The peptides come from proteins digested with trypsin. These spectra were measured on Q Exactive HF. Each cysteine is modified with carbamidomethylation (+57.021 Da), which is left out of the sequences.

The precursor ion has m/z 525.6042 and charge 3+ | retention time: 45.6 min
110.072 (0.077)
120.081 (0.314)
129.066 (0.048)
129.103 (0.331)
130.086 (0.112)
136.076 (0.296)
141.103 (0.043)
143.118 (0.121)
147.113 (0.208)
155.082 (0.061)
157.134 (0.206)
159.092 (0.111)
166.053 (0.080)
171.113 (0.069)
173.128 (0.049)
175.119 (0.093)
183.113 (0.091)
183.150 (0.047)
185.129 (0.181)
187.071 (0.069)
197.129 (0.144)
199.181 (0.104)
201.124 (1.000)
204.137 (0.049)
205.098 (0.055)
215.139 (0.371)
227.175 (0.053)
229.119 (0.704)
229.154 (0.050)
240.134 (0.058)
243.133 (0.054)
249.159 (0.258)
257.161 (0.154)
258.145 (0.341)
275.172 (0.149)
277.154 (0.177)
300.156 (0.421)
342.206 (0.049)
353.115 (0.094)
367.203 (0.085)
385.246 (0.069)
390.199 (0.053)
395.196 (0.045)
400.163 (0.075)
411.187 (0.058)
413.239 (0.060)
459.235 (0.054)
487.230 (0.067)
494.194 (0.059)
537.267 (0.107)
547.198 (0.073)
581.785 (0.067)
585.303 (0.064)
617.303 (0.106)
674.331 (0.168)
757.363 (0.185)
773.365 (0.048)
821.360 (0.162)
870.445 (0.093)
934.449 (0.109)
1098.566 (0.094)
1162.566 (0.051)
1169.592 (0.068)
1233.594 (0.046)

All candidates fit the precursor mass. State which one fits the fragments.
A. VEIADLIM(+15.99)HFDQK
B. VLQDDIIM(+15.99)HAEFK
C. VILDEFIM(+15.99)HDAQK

Candidate A: VEIADLIM(+15.99)HFDQK.

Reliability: high
Peak assignments:
201.124: a2
229.119: b2
300.156: int IAD
215.139: int EI-CO
258.145: y2-NH3
129.103: y1-H2O
120.081: immonium F
147.113: y1
157.134: int IA-CO
757.363: y6-CH4SO
185.129: int IA
674.331: y5
821.360: y6
257.161: y2-H2O
275.172: y2
130.086: y1-NH3
934.449: y7
537.267: y4
617.303: y10++
199.181: int LI-CO
1098.566: y9-CH4SO
870.445: y7-CH4SO
110.072: immonium H
400.163: int HFD
547.198: int M(+15.99)HFD
187.071: int AD
385.246: a4
1169.592: y10-CH4SO
581.785: y9++
585.303: y10-CH4SO++
413.239: b4
411.187: y6++
243.133: int EI
390.199: y3
227.175: int LI
1162.566: y9
342.206: b3
1233.594: y10